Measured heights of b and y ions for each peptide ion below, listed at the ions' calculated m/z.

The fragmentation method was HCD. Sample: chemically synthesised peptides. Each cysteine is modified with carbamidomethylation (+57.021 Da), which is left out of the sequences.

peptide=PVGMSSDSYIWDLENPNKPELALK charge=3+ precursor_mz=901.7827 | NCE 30
peak(147.113, 43) y1;
peak(197.128, 72) b2;
peak(254.150, 93) b3;
peak(260.197, 37) y2;
peak(331.234, 19) y3;
peak(385.190, 22) b4;
peak(444.318, 22) y4;
peak(472.222, 14) b5;
peak(505.306, 24) y9 2+;
peak(562.327, 15) y10 2+;
peak(670.413, 85) y6;
peak(674.281, 19) b7;
peak(683.390, 16) y12 2+;
peak(740.904, 12) y13 2+;
peak(798.508, 14) y7;
peak(833.944, 23) y14 2+;
peak(924.377, 45) b9;
peak(972.017, 13) y16 2+;
peak(1009.604, 100) y9;
peak(1015.533, 20) y17 2+;
peak(1037.461, 44) b10;
peak(1116.563, 22) y19 2+;
peak(1123.647, 57) y10;
peak(1160.079, 32) y20 2+;
peak(1252.690, 19) y11;
peak(1254.110, 59) y22 2+;
peak(1303.644, 19) y23 2+;
peak(1338.567, 24) b12;
peak(1365.774, 20) y12;
peak(1480.801, 35) y13;
peak(1666.880, 23) y14

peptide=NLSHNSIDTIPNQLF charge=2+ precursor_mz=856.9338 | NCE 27
peak(166.086, 16) y1;
peak(279.170, 8) y2;
peak(407.229, 5) y3;
peak(491.733, 2) b9 2+;
peak(566.268, 4) b5;
peak(618.325, 90) y5;
peak(653.300, 6) b6;
peak(717.852, 23) b13 2+;
peak(731.409, 4) y6;
peak(766.384, 12) b7;
peak(774.394, 13) b14 2+;
peak(881.411, 11) b8;
peak(982.459, 17) b9;
peak(1095.543, 100) b10;
peak(1434.697, 2) b13

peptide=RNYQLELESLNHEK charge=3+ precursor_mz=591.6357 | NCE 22
peak(147.113, 6) y1;
peak(276.155, 9) y2;
peak(281.640, 6) b4 2+;
peak(338.182, 8) b5 2+;
peak(364.190, 17) y6 2+;
peak(402.704, 44) b6 2+;
peak(428.712, 21) y7 2+;
peak(459.246, 9) b7 2+;
peak(485.254, 45) y8 2+;
peak(523.767, 27) b8 2+;
peak(527.257, 26) y4;
peak(549.775, 6) y9 2+;
peak(562.273, 52) b4;
peak(567.283, 8) b9 2+;
peak(606.317, 6) y10 2+;
peak(640.341, 20) y5;
peak(675.357, 57) b5;
peak(727.373, 72) y6;
peak(749.376, 26) b12 2+;
peak(804.400, 100) b6;
peak(813.897, 21) b13 2+;
peak(856.416, 76) y7;
peak(917.484, 18) b7;
peak(969.500, 46) y8;
peak(1046.526, 8) b8;
peak(1098.543, 6) y9

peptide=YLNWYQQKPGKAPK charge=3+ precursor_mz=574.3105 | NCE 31
peak(147.113, 11) y1;
peak(244.166, 27) y2;
peak(277.155, 25) b2;
peak(299.190, 3) y6 2+;
peak(315.203, 10) y3;
peak(363.237, 1) y7 2+;
peak(391.198, 10) b3;
peak(491.296, 3) y9 2+;
peak(500.319, 1) y5;
peak(572.827, 30) y10 2+;
peak(577.277, 3) b4;
peak(597.372, 37) y6;
peak(665.867, 28) y11 2+;
peak(722.888, 100) y12 2+;
peak(725.467, 8) y7;
peak(740.340, 1) b5;
peak(779.430, 25) y13 2+;
peak(853.525, 6) y8;
peak(981.584, 6) y9;
peak(1144.647, 8) y10

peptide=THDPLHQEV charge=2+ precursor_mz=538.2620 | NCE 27
peak(118.086, 6) y1;
peak(239.114, 98) b2;
peak(247.129, 4) y2;
peak(351.172, 8) b6 2+;
peak(354.141, 61) b3;
peak(375.187, 16) y3;
peak(415.201, 56) b7 2+;
peak(451.194, 2) b4;
peak(479.723, 100) b8 2+;
peak(487.738, 38) y8 2+;
peak(512.246, 25) y4;
peak(564.278, 15) b5;
peak(625.330, 3) y5;
peak(701.337, 32) b6;
peak(722.383, 73) y6;
peak(829.395, 12) b7;
peak(837.410, 83) y7;
peak(958.438, 2) b8

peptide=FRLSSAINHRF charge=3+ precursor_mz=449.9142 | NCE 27
peak(166.086, 13) y1;
peak(230.127, 7) y3 2+;
peak(287.148, 15) y4 2+;
peak(296.166, 1) b5 2+;
peak(304.177, 2) b2;
peak(322.187, 7) y2;
peak(331.685, 2) b6 2+;
peak(343.690, 10) y5 2+;
peak(379.209, 3) y6 2+;
peak(388.227, 1) b7 2+;
peak(422.725, 1) y7 2+;
peak(445.248, 1) b8 2+;
peak(459.246, 28) y3;
peak(466.241, 1) y8 2+;
peak(504.293, 3) b4;
peak(513.778, 1) b9 2+;
peak(522.783, 3) y9 2+;
peak(573.289, 98) y4;
peak(591.325, 19) b5;
peak(591.828, 2) b10 2+;
peak(600.833, 9) y10 2+;
peak(662.362, 100) b6;
peak(686.373, 14) y5;
peak(757.410, 2) y6;
peak(775.446, 13) b7;
peak(844.442, 1) y7;
peak(889.489, 4) b8

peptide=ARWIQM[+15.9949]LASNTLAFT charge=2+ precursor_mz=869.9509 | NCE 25
peak(120.066, 2) y1;
peak(228.146, 5) b2;
peak(267.134, 39) y2;
peak(338.171, 6) y3;
peak(414.225, 1) b3;
peak(451.255, 4) y4;
peak(458.247, 2) b7 2+;
peak(493.766, 6) b8 2+;
peak(527.309, 8) b4;
peak(537.282, 2) b9 2+;
peak(552.303, 3) y5;
peak(594.303, 4) b10 2+;
peak(644.827, 100) b11 2+;
peak(655.367, 9) b5;
peak(666.346, 3) y6;
peak(701.369, 36) b12 2+;
peak(736.888, 81) b13 2+;
peak(753.378, 3) y7;
peak(802.403, 9) b6;
peak(810.422, 25) b14 2+;
peak(824.415, 2) y8;
peak(915.487, 12) b7;
peak(986.524, 27) b8;
peak(1073.556, 8) b9;
peak(1187.599, 8) b10;
peak(1212.593, 1) y11;
peak(1288.647, 11) b11;
peak(1401.731, 19) b12;
peak(1472.768, 27) b13

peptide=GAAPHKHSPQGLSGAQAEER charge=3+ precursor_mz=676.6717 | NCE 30
peak(129.066, 9) b2;
peak(175.119, 9) y1;
peak(200.103, 8) b3;
peak(304.162, 27) y2;
peak(393.704, 7) b8 2+;
peak(434.215, 10) b5;
peak(442.230, 8) b9 2+;
peak(504.241, 10) y4;
peak(506.260, 35) b10 2+;
peak(534.770, 15) b11 2+;
peak(591.312, 89) b12 2+;
peak(621.807, 65) y12 2+;
peak(632.300, 19) y5;
peak(634.828, 37) b13 2+;
peak(663.339, 17) b14 2+;
peak(665.323, 27) y13 2+;
peak(698.858, 18) b15 2+;
peak(699.369, 21) b7;
peak(703.337, 17) y6;
peak(733.853, 17) y14 2+;
peak(760.358, 57) y7;
peak(762.887, 11) b16 2+;
peak(786.401, 33) b8;
peak(797.900, 13) y15 2+;
peak(798.406, 12) b17 2+;
peak(847.390, 100) y8;
peak(862.927, 8) b18 2+;
peak(866.430, 16) y16 2+;
peak(914.956, 47) y17 2+;
peak(960.474, 14) y9;
peak(1017.496, 47) y10

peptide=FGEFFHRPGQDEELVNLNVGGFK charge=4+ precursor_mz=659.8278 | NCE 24
peak(147.113, 2) y1;
peak(205.097, 1) b2;
peak(254.150, 1) y5 2+;
peak(294.181, 1) y2;
peak(311.171, 1) y6 2+;
peak(334.140, 1) b3;
peak(351.203, 2) y3;
peak(367.713, 4) y7 2+;
peak(408.224, 22) y4;
peak(424.735, 6) y8 2+;
peak(474.269, 3) y9 2+;
peak(483.218, 1) b12 3+;
peak(507.293, 14) y5;
peak(526.232, 8) b13 3+;
peak(563.927, 2) b14 3+;
peak(596.950, 1) b15 3+;
peak(602.288, 1) b10 2+;
peak(621.336, 37) y6;
peak(634.964, 2) b16 3+;
peak(672.659, 4) b17 3+;
peak(724.323, 4) b12 2+;
peak(734.420, 18) y7;
peak(743.696, 2) b19 3+;
peak(765.336, 1) b6;
peak(768.390, 1) y20 3+;
peak(788.844, 65) b13 2+;
peak(845.386, 100) b14 2+;
peak(848.462, 43) y8;
peak(894.921, 28) b15 2+;
peak(921.437, 2) b7;
peak(947.531, 4) y9;
peak(951.942, 27) b16 2+;
peak(1008.484, 3) b17 2+;
peak(1065.506, 3) b18 2+